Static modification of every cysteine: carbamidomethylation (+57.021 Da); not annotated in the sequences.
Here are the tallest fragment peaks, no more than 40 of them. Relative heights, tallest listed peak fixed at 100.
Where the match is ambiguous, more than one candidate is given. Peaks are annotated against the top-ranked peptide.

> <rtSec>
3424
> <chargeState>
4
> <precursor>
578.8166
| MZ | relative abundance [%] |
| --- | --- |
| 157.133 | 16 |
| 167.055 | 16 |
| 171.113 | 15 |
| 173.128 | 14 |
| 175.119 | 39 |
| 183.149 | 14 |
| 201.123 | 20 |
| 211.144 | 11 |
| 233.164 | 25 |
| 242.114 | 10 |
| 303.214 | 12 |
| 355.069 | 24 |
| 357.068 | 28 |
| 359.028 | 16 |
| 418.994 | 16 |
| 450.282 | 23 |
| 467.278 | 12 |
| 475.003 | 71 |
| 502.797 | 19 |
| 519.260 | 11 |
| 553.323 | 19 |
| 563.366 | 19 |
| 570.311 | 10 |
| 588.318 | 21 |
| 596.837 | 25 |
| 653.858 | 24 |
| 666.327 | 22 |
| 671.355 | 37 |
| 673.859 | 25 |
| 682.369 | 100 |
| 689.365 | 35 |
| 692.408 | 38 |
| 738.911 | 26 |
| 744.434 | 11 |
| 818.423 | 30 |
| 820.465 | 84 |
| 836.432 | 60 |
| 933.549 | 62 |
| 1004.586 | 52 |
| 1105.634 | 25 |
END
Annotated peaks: 175.12 y(1) +R; 303.21 y(2) +K; 450.28 y(3) +F; 563.37 y(4) +L; 692.41 y(5) +E; 820.47 y(6) +Q; 933.55 y(7) +I; 467.28 y(7)(2+); 1004.59 y(8) +A; 502.80 y(8)(2+); 1105.63 y(9) +T; 553.32 y(9)(2+); 596.84 y(10)(2+) +S; 653.86 y(11)(2+) +N; 682.37 y(12)(2+) +G; 738.91 y(13)(2+) +I; 171.11 b(2) +GL; 588.32 b(6); 689.37 b(7) +T; 836.43 b(8) +F; 673.86 y(12)-NH3(2+); 570.31 b(6)-H2O; 671.36 b(7)-H2O; 818.42 b(8)-H2O
Putative IDs:
1. GLKMSATFIGNSTAIQELFKR, probability 80%
2. GLKMSATFIGNSTAIQEIFKR, probability 20%
Measured neutral mass: 2311.237 Da

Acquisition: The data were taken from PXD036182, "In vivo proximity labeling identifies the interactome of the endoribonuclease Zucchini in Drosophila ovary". Biological source: Drosophila melanogaster. Sample details: material: ovary; genotype: transgenic Zucchini-TurboID; treatment: bait: Zucchini-TurboID; extract: streptavidin-enriched biotinylated peptides. Proteolysis: trypsin. MS/MS on Orbitrap Eclipse, fragmentation by HCD.